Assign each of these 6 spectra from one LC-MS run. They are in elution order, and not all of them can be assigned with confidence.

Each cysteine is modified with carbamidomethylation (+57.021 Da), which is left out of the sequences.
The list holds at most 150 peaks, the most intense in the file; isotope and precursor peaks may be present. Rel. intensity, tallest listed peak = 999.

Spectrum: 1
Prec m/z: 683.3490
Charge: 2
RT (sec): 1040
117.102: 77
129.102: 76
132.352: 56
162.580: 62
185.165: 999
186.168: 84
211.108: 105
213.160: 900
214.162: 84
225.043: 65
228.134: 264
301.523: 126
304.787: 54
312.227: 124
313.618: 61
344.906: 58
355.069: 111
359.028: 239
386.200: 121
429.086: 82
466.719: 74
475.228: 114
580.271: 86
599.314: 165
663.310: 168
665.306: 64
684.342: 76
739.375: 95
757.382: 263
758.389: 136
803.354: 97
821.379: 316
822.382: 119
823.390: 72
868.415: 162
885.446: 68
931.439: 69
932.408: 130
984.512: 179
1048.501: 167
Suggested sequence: no reliable match
Measured neutral mass: 1364.683 Da

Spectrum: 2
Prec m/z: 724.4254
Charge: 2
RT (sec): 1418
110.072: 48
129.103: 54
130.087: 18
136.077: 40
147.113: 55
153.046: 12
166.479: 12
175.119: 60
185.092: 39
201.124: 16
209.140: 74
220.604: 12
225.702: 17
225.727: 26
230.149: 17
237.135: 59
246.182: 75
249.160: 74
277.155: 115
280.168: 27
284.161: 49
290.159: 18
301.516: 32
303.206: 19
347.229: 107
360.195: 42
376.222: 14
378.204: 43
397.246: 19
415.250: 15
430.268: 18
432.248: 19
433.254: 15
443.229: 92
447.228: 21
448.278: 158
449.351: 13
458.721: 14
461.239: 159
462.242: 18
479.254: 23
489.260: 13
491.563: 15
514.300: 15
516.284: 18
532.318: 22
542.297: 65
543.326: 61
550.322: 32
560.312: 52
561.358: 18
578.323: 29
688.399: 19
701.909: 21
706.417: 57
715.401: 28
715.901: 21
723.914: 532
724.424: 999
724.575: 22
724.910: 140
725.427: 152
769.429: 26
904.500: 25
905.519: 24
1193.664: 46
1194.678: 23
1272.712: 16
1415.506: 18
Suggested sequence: none found
Measured neutral mass: 1446.836 Da

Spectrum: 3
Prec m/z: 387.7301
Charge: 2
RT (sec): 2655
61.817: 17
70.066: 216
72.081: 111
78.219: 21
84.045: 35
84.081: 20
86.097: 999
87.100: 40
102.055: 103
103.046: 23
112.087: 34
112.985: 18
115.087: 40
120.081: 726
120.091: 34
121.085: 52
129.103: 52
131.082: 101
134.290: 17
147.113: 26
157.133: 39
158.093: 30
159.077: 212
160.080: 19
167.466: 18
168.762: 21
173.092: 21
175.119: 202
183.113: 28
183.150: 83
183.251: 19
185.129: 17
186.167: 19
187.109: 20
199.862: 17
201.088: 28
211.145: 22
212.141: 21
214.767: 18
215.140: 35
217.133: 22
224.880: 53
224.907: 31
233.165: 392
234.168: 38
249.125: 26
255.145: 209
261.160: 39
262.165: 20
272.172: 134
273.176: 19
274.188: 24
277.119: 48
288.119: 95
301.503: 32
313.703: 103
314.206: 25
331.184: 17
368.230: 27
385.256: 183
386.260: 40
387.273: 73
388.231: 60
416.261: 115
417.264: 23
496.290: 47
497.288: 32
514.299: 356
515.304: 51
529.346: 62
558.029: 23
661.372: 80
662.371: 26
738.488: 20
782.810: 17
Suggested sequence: unknown
Measured neutral mass: 773.446 Da

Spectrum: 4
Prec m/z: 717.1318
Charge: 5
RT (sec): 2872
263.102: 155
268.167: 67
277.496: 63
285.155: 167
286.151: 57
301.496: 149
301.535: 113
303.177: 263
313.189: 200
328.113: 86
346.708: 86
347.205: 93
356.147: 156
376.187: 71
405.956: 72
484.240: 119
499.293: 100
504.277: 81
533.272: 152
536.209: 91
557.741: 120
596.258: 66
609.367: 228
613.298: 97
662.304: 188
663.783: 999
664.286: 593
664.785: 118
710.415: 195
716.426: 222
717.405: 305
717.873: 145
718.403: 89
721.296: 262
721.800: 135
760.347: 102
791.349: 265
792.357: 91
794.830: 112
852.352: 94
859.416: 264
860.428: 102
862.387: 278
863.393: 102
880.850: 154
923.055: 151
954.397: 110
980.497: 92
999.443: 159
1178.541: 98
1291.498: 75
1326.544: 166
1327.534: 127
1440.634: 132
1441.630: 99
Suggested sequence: no peptide assigned
Measured neutral mass: 3580.623 Da

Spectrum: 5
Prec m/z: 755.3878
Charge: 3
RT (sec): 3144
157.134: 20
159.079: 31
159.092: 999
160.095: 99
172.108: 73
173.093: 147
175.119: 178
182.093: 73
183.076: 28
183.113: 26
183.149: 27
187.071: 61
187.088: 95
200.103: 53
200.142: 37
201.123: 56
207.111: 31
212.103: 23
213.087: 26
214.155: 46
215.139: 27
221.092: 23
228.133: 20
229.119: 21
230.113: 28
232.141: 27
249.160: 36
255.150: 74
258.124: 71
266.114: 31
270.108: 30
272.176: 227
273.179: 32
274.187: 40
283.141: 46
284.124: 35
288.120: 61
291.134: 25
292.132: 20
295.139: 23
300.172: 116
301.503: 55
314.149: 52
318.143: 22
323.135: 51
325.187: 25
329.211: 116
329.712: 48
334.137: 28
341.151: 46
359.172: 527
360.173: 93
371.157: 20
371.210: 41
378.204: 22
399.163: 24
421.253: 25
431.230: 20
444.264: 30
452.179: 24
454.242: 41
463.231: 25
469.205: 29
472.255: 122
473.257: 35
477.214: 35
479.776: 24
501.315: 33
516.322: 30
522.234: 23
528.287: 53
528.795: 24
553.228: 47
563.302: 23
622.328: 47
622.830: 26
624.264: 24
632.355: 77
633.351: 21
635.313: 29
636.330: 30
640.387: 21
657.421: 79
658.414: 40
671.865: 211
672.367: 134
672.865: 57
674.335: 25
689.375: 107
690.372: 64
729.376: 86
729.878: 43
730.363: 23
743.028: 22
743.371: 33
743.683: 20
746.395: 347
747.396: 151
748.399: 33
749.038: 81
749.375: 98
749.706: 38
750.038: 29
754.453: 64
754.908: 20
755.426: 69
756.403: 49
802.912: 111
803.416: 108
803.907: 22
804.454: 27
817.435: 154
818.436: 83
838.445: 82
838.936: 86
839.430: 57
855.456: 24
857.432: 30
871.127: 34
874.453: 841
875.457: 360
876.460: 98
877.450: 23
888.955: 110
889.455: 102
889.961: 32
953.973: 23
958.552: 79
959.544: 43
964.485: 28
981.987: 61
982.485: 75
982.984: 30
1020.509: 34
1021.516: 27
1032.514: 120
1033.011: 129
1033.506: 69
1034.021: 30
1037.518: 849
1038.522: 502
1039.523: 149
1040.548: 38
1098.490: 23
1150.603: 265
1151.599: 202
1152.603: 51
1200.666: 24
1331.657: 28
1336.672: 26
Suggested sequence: none found
Measured neutral mass: 2263.142 Da

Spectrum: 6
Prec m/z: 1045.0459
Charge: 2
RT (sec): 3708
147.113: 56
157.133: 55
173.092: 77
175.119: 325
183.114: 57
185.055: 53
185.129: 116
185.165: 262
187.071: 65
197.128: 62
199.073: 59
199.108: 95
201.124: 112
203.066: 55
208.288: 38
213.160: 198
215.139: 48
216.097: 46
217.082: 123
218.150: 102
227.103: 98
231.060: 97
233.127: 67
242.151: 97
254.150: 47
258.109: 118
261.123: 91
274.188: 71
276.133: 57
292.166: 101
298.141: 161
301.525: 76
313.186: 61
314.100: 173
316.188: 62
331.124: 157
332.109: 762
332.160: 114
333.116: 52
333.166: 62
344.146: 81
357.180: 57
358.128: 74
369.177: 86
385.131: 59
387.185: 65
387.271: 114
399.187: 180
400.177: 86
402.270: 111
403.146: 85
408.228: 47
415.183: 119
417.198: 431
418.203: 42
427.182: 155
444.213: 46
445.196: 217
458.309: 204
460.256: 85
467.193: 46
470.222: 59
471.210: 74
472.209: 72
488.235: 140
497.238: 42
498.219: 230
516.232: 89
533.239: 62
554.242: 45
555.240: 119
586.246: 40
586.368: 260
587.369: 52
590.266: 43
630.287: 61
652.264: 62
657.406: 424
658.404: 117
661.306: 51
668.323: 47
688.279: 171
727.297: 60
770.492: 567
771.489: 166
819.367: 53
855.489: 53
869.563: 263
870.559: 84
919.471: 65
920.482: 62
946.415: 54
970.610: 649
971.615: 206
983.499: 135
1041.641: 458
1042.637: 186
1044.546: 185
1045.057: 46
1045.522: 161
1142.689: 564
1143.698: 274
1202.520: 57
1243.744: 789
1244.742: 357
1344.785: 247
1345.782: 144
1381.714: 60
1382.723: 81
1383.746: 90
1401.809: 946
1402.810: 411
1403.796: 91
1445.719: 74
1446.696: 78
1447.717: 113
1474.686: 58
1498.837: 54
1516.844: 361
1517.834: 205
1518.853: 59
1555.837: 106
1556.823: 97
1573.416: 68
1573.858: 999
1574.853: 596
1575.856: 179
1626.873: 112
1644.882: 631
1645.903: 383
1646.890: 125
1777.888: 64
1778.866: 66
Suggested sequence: no peptide assigned
Measured neutral mass: 2088.077 Da

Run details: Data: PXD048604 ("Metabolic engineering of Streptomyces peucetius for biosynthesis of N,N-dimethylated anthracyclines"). The origin of the sample is Streptomyces peucetius subsp. caesius. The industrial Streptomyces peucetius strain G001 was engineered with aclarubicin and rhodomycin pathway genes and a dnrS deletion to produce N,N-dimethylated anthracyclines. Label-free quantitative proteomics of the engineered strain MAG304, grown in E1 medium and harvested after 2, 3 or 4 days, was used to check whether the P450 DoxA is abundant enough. The proteins underwent trypsin digestion. Spectra were acquired by HCD fragmentation; the instrument was Q Exactive HF.